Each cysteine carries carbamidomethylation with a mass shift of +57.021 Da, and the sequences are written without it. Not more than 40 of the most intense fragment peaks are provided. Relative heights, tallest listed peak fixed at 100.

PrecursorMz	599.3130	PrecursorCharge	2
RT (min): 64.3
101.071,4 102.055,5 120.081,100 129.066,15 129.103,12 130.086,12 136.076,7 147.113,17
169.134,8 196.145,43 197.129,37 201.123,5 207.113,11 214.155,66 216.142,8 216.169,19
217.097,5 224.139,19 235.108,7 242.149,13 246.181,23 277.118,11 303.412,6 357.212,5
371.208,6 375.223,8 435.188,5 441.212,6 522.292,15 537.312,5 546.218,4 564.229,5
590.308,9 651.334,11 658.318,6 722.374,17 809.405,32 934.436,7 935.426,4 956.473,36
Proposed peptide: QIFSAEFEVK, 0.99
Calculated mass: 1196.6077 Da | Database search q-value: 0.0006 | Protein: Complement C3 (C3, P01027) | Position in protein: 217-226 | Measured neutral mass: 1196.611 Da
Ions assigned:
101.071,4[a1] 102.055,5[imm(E)] 120.081,100[imm(F)] 129.066,15[?] 129.103,12[y1-H2O] 130.086,12[y1-NH3] 136.076,7[?] 147.113,17[y1]
169.134,8[?] 196.145,43[?] 197.129,37[?] 201.123,5[?] 207.113,11[internal FS-CO] 214.155,66[a2] 216.142,8[?] 216.169,19[?]
217.097,5[internal FS-H2O] 224.139,19[b2-H2O] 235.108,7[internal FS] 242.149,13[b2] 246.181,23[y2] 277.118,11[internal EF] 303.412,6[?] 357.212,5[y3-H2O]
371.208,6[b3-H2O] 375.223,8[y3] 435.188,5[internal FSAE] 441.212,6[?] 522.292,15[y4] 537.312,5[?] 546.218,4[?] 564.229,5[?]
590.308,9[precursor-H2O²⁺] 651.334,11[y5] 658.318,6[b6-H2O] 722.374,17[y6] 809.405,32[y7] 934.436,7[b8-H2O] 935.426,4[?] 956.473,36[y8]

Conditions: The study's record names Homo sapiens and Mus musculus. The proteins were cleaved with trypsin. Note that fragmentation was by HCD.